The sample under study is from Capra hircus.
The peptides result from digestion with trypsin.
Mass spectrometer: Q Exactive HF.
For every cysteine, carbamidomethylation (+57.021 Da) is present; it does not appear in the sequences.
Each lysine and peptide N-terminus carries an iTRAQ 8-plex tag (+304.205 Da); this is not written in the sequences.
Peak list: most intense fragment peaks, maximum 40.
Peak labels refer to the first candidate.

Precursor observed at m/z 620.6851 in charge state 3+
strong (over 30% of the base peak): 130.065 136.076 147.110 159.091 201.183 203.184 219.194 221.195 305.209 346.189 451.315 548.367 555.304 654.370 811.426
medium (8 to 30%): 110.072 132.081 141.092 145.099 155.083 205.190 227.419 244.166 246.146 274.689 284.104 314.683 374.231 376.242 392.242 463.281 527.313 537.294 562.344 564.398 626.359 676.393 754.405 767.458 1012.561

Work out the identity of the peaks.
y1 at 451.315, imm(W) at 159.091, b3 at 654.370, y2 at 548.367, b2 at 555.304, tag ion at 305.209, imm(Y) at 136.076, b4 at 767.458, y2^2 at 274.689, b1 at 392.242, a2 at 527.313, b2-18 at 537.294, b7 at 1012.561

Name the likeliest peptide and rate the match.
SYVITGSWNPK
Assignment confidence: 99%

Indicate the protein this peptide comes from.
Rab GTPase-activating protein 1 (A0A8C2PJE3), residues 388 to 398 (shared; other genes: 6).

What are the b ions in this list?
b1, b2, b3, b4 and b7.

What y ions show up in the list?
y1 and y2.

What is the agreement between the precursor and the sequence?
The deviation from the calculated m/z of 620.6874 is -3.6 ppm.